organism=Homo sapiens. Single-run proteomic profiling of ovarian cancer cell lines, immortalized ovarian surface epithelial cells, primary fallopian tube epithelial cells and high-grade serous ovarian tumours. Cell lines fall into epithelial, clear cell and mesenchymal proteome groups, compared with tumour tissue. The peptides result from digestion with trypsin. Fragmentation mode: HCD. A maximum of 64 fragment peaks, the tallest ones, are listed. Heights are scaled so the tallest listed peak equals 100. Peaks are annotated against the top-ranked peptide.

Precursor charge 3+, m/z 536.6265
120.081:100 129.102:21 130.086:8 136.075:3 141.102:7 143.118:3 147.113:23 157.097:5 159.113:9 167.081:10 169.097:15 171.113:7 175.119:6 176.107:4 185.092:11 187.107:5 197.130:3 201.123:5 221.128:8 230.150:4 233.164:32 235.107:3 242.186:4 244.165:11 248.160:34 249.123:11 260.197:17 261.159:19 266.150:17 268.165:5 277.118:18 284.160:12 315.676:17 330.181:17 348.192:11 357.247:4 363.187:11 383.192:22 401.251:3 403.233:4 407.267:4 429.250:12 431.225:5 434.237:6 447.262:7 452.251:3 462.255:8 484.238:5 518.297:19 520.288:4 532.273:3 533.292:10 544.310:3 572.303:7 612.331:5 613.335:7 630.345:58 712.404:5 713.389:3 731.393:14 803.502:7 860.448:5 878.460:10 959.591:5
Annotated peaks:
| m/z | ion |
|---|---|
| 147.11 | y1 |
| 248.16 | y2 |
| 363.19 | y3 |
| 462.26 | y4 |
| 533.29 | y5 |
| 630.35 | y6 |
| 315.68 | y6^2 |
| 731.39 | y7 |
| 878.46 | y8 |
| 261.16 | b2 |
| 348.19 | b3 |
| 447.26 | b4 |
| 544.31 | b5 |
| 129.10 | y1-H2O |
| 130.09 | y1-NH3 |
| 230.15 | y2-H2O |
| 612.33 | y6-H2O |
| 860.45 | y8-H2O |
| 431.23 | y8-NH3^2 |
| 572.30 | y11-H2O^2 |
| 330.18 | b3-H2O |
| 429.25 | b4-H2O |
| 613.34 | b6-H2O |
| 712.40 | b7-H2O |
| 233.16 | a2 |
| 141.10 | int. PA-CO |
| 143.12 | int. AV-CO |
| 157.10 | int. PS-CO |
| 159.11 | int. SV-CO |
| 167.08 | int. PS-H2O |
| 169.10 | int. PA |
| 171.11 | int. AV |
| 185.09 | int. PS |
| 187.11 | int. SV |
| 197.13 | int. VP |
| 221.13 | int. FT-CO |
| 235.11 | int. FS |
| 249.12 | int. FT |
| 266.15 | int. SVP-H2O |
| 268.17 | int. PAV |
| 284.16 | int. SVP |
| 383.19 | int. PAVD |
| 484.24 | int. PAVDT |
| 532.27 | int. PSVFT |
| 120.08 | Imm-F |
Interpretation: LFSVPSVFTPAVDTK
Confidence: 99%
Modifications: none
Chemical formula: C76H118N16O22
Calculated mass: 1606.8607 Da
Precursor error: -1.9 ppm
Matched intensity: 82%
Bond coverage: 12 of 14
Order not fixed by the main ion series: L1-F2, S6-V7